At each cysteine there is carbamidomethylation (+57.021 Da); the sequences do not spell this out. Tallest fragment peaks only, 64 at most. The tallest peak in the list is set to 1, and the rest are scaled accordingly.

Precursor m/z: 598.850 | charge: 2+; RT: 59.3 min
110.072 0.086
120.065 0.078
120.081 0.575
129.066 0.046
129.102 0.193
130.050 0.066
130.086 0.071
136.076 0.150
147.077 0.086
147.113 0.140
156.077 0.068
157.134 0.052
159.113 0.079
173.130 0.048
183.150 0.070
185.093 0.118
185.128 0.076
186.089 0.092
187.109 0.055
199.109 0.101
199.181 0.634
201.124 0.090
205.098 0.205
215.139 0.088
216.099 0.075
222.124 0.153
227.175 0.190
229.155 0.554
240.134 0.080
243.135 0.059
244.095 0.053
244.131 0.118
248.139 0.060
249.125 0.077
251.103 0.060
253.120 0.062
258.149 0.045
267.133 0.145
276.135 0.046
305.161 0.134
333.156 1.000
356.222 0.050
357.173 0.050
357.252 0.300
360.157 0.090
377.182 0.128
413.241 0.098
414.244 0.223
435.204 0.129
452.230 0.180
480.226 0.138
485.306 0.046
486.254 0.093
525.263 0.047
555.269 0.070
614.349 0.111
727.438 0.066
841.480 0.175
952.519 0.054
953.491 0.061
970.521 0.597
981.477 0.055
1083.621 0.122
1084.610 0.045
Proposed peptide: IIENIEQPIK (fair, 80%); IIENIEQPLK (speculative, 15%)
Precursor neutral mass: 1195.685 Da
Peak assignments for the first candidate:
ion	m/z
y1	147.113
y3	357.252
y4	485.306
y5	614.349
y6	727.438
y7	841.480
y8	970.521
y9	1083.621
b2	227.175
b3	356.222
y1-H2O	129.102
y1-NH3	130.086
y8-H2O	952.519
y8-NH3	953.491
a2	199.181

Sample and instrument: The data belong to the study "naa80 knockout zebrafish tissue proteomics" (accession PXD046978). The material is from Danio rerio. Conditions of this sample: material: gut; genotype: wild type. Proteolytic enzyme: trypsin. The spectra come from Orbitrap Exploris 480, and fragmentation was by HCD.